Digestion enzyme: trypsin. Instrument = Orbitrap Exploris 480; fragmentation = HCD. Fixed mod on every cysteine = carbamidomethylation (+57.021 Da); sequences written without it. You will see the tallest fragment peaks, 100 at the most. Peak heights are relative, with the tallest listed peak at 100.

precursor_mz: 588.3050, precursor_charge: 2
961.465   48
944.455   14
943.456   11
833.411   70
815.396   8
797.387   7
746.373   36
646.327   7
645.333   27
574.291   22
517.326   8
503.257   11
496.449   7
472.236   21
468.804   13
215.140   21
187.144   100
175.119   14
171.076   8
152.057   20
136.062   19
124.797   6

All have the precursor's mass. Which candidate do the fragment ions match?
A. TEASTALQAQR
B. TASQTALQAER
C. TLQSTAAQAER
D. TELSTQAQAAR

C
Matched b and y ions per candidate: 1 for A, 2 for B, 8 for C and 1 for D.

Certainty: very strong
Peak labels:
m/z 175.119: y1 +R
m/z 503.257: y4 +QAE
m/z 574.291: y5 +A
m/z 645.333: y6 +A
m/z 746.373: y7 +T
m/z 833.411: y8 +S
m/z 961.465: y9 +Q
m/z 215.140: b2 +TL
m/z 815.396: y8-H2O
m/z 943.456: y9-H2O
m/z 944.455: y9-NH3
m/z 472.236: y9-H2O++
m/z 187.144: a2